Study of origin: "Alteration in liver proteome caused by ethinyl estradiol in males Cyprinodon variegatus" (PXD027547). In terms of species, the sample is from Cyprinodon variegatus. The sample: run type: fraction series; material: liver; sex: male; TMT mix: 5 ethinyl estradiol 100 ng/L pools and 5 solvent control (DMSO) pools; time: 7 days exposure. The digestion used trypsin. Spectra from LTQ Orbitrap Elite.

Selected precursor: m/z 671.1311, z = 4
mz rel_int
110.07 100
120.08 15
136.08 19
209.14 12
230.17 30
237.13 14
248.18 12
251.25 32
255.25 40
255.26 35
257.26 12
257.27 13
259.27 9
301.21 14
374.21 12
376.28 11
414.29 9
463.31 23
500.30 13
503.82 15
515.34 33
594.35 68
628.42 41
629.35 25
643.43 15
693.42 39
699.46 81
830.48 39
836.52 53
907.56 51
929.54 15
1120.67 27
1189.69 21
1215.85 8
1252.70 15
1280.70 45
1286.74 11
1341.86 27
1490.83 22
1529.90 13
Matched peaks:
  376.28 y1 +K[+229.1629]
  463.31 y2 +S
  594.35 y3 +M
  693.42 y4 +V
  830.48 y5 +H
  929.54 y6 +V
  301.21 b1 +[+229.1629]-A
  414.29 b2 +I
  515.34 b3 +T
  628.42 b4 +I
  699.46 b5 +A
  836.52 b6 +H
  907.56 b7 +A
  503.82 b8^2 +V
  1120.67 b9 +N
  1280.70 b10 +C[+57.0215]
  1490.83 b12 +PL
  1286.74 y9-18
  1252.70 a10
  209.14 VH-28 internal
  237.13 VH internal
  374.21 PLY internal
  110.07 H immonium
  136.08 Y immonium
  230.17 intact tag
Possible sequences: {"[+229.1629]-AITIAHAVNC[+57.0215]PLYVVHVMSK[+229.1629]": 0.99}
Mods: a TMT 6/10/11-plex tag on the N-terminus, carbamidomethylation on C10 and a TMT 6/10/11-plex tag on K20; Monoisotopic mass: 2680.4963 Da; Precursor mass error: -0.4 ppm; Bond coverage: 17 of 19; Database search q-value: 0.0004; From protein: Dihydropyrimidinase (A0A3Q2CQB2); Protein positions: 229-248; Protein's organism: Cyprinodon variegatus; Precursor neutral mass: 2680.495 Da; Residues the ladder does not order: P11-L12, Y13-V14